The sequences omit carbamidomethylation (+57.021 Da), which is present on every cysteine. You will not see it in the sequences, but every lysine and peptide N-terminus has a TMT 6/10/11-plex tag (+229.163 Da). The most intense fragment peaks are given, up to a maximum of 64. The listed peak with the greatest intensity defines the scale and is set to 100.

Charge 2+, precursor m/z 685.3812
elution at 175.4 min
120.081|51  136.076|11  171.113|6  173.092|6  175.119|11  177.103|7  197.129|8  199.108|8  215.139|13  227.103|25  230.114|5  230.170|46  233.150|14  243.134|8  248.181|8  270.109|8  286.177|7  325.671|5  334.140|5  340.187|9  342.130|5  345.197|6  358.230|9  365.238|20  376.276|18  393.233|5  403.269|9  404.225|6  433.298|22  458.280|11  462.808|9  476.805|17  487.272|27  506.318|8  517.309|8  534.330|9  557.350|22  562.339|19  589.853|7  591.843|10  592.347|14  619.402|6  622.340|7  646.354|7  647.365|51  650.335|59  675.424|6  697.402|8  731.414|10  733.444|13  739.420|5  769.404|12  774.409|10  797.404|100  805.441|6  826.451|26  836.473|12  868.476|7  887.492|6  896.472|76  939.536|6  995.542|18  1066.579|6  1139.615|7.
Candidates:
#1 QEYFVVAATL, 99%
Elemental formula: C62[13C]4H101N12[15N]O18
Theoretical neutral mass: 1368.7492 Da
Precursor error: -1.0 ppm
Share of listed intensity explained: 48%
Neutral mass: 1368.748 Da
Stretches of unproven order: T9-L10
Fragment ions:
b(4)	797.404
b(5)	896.472
b(3)	650.335
immonium F	120.081
whole tag	230.170
b(2)	487.272
b(6)	995.542
y(2)	233.150
y(2)-H2O	215.139
a(4)	769.404
immonium Y	136.076
b(1)	358.230
a(5)	868.476
y(3)-H2O	286.177
a(3)	622.340
internal AT	173.092
b(7)	1066.579
internal VA	171.113

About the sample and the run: Sample origin: Homo sapiens. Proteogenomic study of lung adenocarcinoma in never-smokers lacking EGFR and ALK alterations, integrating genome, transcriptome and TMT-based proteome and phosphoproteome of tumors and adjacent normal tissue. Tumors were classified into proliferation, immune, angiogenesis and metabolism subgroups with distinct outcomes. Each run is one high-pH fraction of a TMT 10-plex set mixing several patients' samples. Recorded for this sample: material: lung tissue; clinical group: never-smoker lung adenocarcinoma without EGFR or ALK alteration; extract: tryptic peptides, high-pH reversed-phase fraction, global proteome; fraction: 21. Protease: trypsin. These are HCD spectra acquired on Q Exactive.